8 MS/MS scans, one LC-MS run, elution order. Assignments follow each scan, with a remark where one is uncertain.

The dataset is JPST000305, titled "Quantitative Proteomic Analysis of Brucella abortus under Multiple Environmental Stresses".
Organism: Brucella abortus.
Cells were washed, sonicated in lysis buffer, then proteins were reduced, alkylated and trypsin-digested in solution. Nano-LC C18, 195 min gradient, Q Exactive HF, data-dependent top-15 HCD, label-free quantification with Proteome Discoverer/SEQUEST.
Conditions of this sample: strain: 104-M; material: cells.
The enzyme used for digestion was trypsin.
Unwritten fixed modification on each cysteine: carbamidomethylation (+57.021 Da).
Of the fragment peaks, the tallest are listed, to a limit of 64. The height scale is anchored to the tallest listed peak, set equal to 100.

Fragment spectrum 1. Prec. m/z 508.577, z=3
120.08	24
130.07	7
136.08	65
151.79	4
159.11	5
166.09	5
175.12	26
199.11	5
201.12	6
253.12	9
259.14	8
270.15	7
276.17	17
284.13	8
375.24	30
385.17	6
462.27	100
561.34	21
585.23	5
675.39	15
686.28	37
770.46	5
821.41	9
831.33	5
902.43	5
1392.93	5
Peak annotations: 175.12 y1 +R, 276.17 y2 +T, 375.24 y3 +V, 462.27 y4 +S, 561.34 y5 +V, 675.39 y6 +N, 199.11 b2 +TP, 270.15 b3 +A, 385.17 b4 +D, 686.28 b6 +WD, 259.14 y2-NH3, 821.41 y7-NH3, 831.33 b7-H2O, 201.12 VT internal, 284.13 PAD internal, 585.23 PADWD internal, 136.08 Y immonium
Matches: {"TPADWDYNVSVTR": "firm, 99%"}
Elemental formula: C67H98N18O23; Matched intensity: 84%; Cleavages seen: 10 of 12; Species: Brucella abortus; Neutral mass: 1522.709 Da; Stretches of unproven order: T1-P2, W5-D6

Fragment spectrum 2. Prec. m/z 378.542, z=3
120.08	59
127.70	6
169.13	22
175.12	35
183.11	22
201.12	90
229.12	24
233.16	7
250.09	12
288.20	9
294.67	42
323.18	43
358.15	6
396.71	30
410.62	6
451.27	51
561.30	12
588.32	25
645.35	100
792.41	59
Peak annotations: 175.12 y1 +R, 288.20 y2 +L, 451.27 y3 +Y, 588.32 y4 +H, 294.67 y4 2+, 645.35 y5 +G, 323.18 y5 2+, 792.41 y6 +F, 396.71 y6 2+, 229.12 b2 +LD, 201.12 a2, 358.15 GHY internal, 120.08 F immonium
Matches: {"LDLFGHYLR": "firm, 99%"}
Elemental formula: C54H80N14O13; Matched intensity: 87%; Cleavages seen: 7 of 8; Species: Brucella abortus; Neutral mass: 1132.604 Da; Stretches of unproven order: L1-D2

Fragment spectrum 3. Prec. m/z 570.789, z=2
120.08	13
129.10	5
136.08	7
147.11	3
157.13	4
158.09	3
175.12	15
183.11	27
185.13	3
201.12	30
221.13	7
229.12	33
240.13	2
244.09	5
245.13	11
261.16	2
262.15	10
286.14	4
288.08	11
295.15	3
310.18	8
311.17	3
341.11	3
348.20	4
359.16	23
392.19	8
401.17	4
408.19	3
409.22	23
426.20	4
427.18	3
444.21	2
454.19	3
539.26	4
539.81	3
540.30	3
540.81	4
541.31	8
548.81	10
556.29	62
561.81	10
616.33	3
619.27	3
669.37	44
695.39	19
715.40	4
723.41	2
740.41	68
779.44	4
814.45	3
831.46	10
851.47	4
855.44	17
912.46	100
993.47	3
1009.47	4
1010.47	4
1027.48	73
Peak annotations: 175.12 y1 +R, 262.15 y2 +S, 409.22 y3 +F, 556.29 y4 +F, 669.37 y5 +L, 740.41 y6 +A, 855.44 y7 +D, 912.46 y8 +G, 1027.48 y9 +D, 229.12 b2 +LD, 286.14 b3 +G, 401.17 b4 +D, 158.09 y1-NH3, 245.13 y2-NH3, 392.19 y3-NH3, 539.26 y4-NH3, 1009.47 y9-H2O, 454.19 b5-H2O, 201.12 a2, 157.13 AL-CO internal, 185.13 AL internal, 244.09 GDA internal, 261.16 LF internal, 288.08 DGD internal, 295.15 FF internal, 120.08 F immonium, 1010.47 y9-H2O isotope
Matches: {"LDGDALFFSR": "firm, 99%"}
Elemental formula: C52H77N13O16; Matched intensity: 74%; Cleavages seen: 9 of 9; Species: Brucella abortus; Neutral mass: 1139.563 Da; Stretches of unproven order: none

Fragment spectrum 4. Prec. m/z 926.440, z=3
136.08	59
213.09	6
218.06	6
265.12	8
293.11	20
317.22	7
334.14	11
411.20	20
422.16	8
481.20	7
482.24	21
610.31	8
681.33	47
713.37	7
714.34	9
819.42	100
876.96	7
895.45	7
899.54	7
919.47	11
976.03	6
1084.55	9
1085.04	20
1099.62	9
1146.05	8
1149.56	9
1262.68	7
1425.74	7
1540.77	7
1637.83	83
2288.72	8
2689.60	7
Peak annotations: 899.54 y8, 1099.62 y10 +AE, 1262.68 y11 +Y, 1425.74 y12 +Y, 713.37 y12 2+, 1540.77 y13 +D, 1637.83 y14 +P, 819.42 y14 2+, 919.47 y16 2+ +SI, 976.03 y17 2+ +L, 1084.55 y19 2+ +GC, 481.20 b4, 334.14 b3-H2O, 213.09 PD internal, 218.06 GC internal, 265.12 TY internal, 293.11 YE internal, 422.16 YEE internal, 136.08 Y immonium, 1085.04 y19 2+ isotope
Matches: {"STYEEGCLSIPDYYAEVERPATVK": "good, 90%"}
Elemental formula: C122H185N29O43S; Matched intensity: 72%; Cleavages seen: 10 of 23; Species: Brucella abortus; Neutral mass: 2776.298 Da; Stretches of unproven order: S1-E4, G6-C7, S9-I10, A15-E16, V17-K24

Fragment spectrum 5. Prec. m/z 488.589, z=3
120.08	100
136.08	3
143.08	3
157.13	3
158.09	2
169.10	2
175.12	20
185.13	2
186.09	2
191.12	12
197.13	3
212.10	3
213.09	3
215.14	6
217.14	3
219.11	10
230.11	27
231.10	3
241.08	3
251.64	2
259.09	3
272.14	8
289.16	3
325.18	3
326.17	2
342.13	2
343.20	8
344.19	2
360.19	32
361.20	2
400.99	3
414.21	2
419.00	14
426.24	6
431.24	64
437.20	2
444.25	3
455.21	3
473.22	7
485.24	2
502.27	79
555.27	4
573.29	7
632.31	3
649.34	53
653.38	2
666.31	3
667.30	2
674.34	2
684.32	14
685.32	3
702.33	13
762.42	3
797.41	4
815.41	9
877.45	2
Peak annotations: 175.12 y1 +R, 289.16 y2 +N, 431.24 y4 +AA, 502.27 y5 +A, 251.64 y5 2+, 649.34 y6 +F, 762.42 y7 +I, 230.11 b2 +TQ, 343.20 b3 +L, 444.25 b4 +T, 573.29 b5 +E, 702.33 b6 +E, 815.41 b7 +I, 158.09 y1-NH3, 272.14 y2-NH3, 414.21 y4-NH3, 632.31 y6-NH3, 212.10 b2-H2O, 213.09 b2-NH3, 326.17 b3-NH3, 426.24 b4-H2O, 555.27 b5-H2O, 684.32 b6-H2O, 797.41 b7-H2O, 674.34 a6, 143.08 AA internal, 186.09 AN internal, 191.12 FA-CO internal, 197.13 LT-H2O internal, 215.14 LT internal, 219.11 FA internal, 231.10 TE internal, 241.08 EE-H2O internal, 259.09 EE internal, 473.22 LTEE internal, 120.08 F immonium
Matches: {"TQLTEEIFAAANR": "firm, 99%"}
Elemental formula: C63H102N18O22; Matched intensity: 85%; Cleavages seen: 10 of 12; Species: Brucella abortus; Neutral mass: 1462.745 Da; Stretches of unproven order: T1-Q2

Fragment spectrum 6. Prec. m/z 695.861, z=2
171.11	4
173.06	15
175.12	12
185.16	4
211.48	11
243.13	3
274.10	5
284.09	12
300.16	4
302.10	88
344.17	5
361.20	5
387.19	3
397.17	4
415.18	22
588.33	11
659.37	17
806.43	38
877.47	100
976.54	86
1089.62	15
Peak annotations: 175.12 y1 +R, 361.20 y2 +W, 588.33 y4 +NI, 659.37 y5 +A, 806.43 y6 +F, 877.47 y7 +A, 976.54 y8 +V, 1089.62 y9 +I, 173.06 b2 +DG, 302.10 b3 +E, 415.18 b4 +I, 344.17 y2-NH3, 284.09 b3-H2O, 397.17 b4-H2O, 274.10 a3, 387.19 a4, 171.11 VA internal, 243.13 EI internal, 300.16 GEI internal
Matches: {"DGEIVAFANIWR": "firm, 99%"}
Elemental formula: C64H95N17O18; Matched intensity: 97%; Cleavages seen: 9 of 11; Species: Brucella abortus; Neutral mass: 1389.707 Da; Stretches of unproven order: D1-G2, N9-I10

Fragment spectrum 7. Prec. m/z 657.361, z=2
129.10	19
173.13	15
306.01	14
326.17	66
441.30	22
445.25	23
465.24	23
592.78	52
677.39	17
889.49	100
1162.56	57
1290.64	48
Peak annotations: 465.24 y4, 677.39 y6 +LV, 889.49 y8 +PD, 445.25 y8 2+, 326.17 b3 +[Gln->pyro-Glu]-QIT, 129.10 y1-H2O
Matches: {"[Gln->pyro-Glu]-QITVPDLVFNGK": "good, 90%"}
Elemental formula: C61H96N14O18; Matched intensity: 54%; Cleavages seen: 4 of 11; Species: Brucella abortus; Neutral mass: 1312.707 Da; Stretches of unproven order: Q1-T3, P5-D6, L7-V8, F9-K12

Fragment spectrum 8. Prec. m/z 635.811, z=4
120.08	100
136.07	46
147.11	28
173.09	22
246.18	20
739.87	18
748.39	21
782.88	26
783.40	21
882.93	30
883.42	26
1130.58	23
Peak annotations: 147.11 y1 +K, 246.18 y2 +V, 1130.58 y10, 782.88 y14 2+, 882.93 y16 2+ +AE, 748.39 y7-NH3, 120.08 F immonium
Matches: {"ADFESLLAESFAEHDLAEGYVVK": "tentative, 60%", "none of these": "tentative, 40%"}
Neutral mass: 2539.215 Da